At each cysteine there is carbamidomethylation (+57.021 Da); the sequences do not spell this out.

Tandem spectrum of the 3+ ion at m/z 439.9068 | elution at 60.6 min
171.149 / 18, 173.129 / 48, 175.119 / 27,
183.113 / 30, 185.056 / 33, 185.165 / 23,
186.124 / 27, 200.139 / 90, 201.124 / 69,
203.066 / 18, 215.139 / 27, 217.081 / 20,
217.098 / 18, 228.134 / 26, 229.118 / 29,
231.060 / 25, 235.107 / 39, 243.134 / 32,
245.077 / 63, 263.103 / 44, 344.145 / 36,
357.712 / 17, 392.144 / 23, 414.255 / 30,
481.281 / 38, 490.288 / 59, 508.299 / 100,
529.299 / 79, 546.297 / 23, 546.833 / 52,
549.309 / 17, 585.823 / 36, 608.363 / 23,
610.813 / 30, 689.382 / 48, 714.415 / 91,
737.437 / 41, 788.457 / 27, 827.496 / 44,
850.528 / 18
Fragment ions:
* 235.107 = a2
* 263.103 = b2
* 344.145 = int DEV
* 357.712 = y7 2+
* 392.144 = b3
* 414.255 = y8 2+
* 529.299 = y5
* 585.823 = y11 2+
* 714.415 = y7
* 827.496 = y8
Possible peptides:
1. FDEVIGKPEGVK | almost certain
Modified residues: none
Molecular formula: C60H96N14O19
Calculated monoisotopic mass: 1316.6976 Da
Explained intensity: 29%
Cleavages seen: 6 of 11
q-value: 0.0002
Species: Aquifex aeolicus
Residues the ladder does not order: G6-K7, P8-K12

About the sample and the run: Derived from Aquifex aeolicus. Conditions of this sample: strain: VF5; material: cells; medium: SME mineral medium with H2/CO2 and thiosulfate; time: late exponential phase; extract: soluble fraction. Protein digestion was performed with trypsin. Run on Q Exactive, fragmented with HCD.